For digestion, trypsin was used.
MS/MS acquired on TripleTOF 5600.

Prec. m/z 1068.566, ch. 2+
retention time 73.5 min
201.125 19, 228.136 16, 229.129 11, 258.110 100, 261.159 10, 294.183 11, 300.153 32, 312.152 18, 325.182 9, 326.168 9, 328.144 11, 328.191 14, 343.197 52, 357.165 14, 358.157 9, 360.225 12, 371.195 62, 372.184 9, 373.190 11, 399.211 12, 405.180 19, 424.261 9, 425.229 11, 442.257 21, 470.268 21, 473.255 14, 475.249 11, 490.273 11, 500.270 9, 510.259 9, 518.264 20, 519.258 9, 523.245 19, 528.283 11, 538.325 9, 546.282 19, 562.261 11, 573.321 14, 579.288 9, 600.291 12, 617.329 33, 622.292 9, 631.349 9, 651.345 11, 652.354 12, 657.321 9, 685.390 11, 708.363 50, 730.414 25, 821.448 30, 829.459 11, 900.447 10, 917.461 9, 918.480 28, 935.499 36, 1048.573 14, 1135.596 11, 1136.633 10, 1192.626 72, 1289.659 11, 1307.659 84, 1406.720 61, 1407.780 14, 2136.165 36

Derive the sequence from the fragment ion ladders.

The precursor has m/z 1068.566 and charge 2+, which gives a neutral mass of 2135.117 Da.

Stepping through the y ions from the C-terminus, beginning from water plus a proton (19.018):
y2 294.183: +275.165 = a gap consistent with F + K
y4 523.245: +229.062 = a gap consistent with D + N
y5 651.345: +128.100 = K
y6 708.363: +57.018 = G
y7 821.448: +113.085 = L/I
y8 935.499: +114.051 = N
y9 1048.573: +113.074 = L/I
y10 1135.596: +87.023 = S
y11 1192.626: +57.030 = G
y12 1307.659: +115.033 = D
y13 1406.720: +99.061 = V
From the end of the y ladder to the whole peptide (MH+): 729.40 = residues not identified by this step

b ladder, read from the N-terminal end, beginning with a proton (1.007):
b? 258.110: +257.103 = a gap consistent with A + W, or C(+57.02) + P, or E + Q
b? 371.195: +113.085 = L/I
b? 470.268: +99.073 = V
b? 617.329: +147.061 = F
b? 730.414: +113.085 = L/I

Combined: [gap 257.103]LVFLVDGSLNLGK[gap 229.062][gap 275.165]. These steps give only the mass of each gap. Each L may be isoleucine.

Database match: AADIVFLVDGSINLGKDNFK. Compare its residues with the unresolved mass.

257.103: AAD, 257.101 by calculation
229.062: DN, 229.070 by calculation
275.165: FK, 275.163 by calculation
Its calculated mass is 2135.126 Da, and the precursor gives 2135.117.

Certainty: 99%
What each peak is: int. SI = 201.125; int. IN = 228.136; b3 = 258.110; int. FL = 261.159; y2 = 294.183; int. ADI = 300.153; a4 = 343.197; int. IVF = 360.225; b4 = 371.195; b5 = 470.268; y4 = 523.245; b6 = 617.329; y5 = 651.345; y6 = 708.363; b7 = 730.414; y7 = 821.448; y8-17 = 918.480; y8 = 935.499; y9 = 1048.573; y10 = 1135.596; y11 = 1192.626; y12-18 = 1289.659; y12 = 1307.659; y13 = 1406.720